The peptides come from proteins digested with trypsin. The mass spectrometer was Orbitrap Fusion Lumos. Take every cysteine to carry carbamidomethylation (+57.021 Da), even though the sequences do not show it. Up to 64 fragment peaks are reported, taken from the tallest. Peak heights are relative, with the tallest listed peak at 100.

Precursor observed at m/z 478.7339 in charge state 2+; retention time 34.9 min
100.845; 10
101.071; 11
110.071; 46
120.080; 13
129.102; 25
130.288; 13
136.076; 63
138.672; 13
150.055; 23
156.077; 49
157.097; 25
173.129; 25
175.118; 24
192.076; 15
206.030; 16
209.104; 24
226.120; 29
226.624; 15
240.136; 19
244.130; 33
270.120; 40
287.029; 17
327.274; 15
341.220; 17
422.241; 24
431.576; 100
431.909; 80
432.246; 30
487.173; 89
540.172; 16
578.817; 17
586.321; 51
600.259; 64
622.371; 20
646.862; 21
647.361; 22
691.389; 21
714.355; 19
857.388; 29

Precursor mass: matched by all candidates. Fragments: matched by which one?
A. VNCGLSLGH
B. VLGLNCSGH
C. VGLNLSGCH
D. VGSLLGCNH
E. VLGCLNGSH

D, i.e. VGSLLGCNH.

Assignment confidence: near certain
Peak identities:
156.08  y1
270.12  y2
487.17  y4
600.26  y5
857.39  y8
157.10  b2
244.13  b3
226.12  b3-H2O
129.10  a2
110.07  imm(H)